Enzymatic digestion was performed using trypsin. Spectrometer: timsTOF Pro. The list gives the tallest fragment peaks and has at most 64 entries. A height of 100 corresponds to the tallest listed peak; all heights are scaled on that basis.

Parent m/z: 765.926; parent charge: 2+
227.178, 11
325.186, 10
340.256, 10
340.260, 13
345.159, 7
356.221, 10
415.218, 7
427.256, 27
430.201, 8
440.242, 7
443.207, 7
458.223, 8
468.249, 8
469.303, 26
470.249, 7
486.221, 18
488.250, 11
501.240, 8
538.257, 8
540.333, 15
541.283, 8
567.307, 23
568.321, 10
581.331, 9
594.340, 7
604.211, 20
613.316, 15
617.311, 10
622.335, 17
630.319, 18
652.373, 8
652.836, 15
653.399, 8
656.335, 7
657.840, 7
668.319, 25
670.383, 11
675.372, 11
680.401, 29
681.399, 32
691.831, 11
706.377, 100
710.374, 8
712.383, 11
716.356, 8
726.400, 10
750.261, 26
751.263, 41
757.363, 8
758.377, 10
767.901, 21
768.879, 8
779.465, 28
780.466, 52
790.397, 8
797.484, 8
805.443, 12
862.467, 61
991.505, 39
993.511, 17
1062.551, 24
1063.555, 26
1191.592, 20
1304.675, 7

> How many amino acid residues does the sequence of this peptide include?
The peptide has 14 residues.

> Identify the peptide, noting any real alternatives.
IIIEAEGVPYEVAK - secure, 99%

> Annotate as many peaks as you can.
  706.38 y6
  862.47 y8
  991.51 y9
  427.26 internal IIEA
  469.30 b4
  1063.56 y10 M+1
  1062.55 y10
  1191.59 y11
  540.33 b5
  652.84 y12²⁺
  340.26 b3
  805.44 y7
  227.18 b2
  726.40 b7
  356.22 internal IIE
  1304.68 y12

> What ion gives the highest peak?
The ion y6 gives the peak at m/z 706.377; it corresponds to the last 6 residues (PYEVAK), charge 1+.

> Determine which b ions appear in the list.
b2, b3, b4, b5 and b7.

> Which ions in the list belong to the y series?
y6, y7, y8, y9, y10, y11 and y12.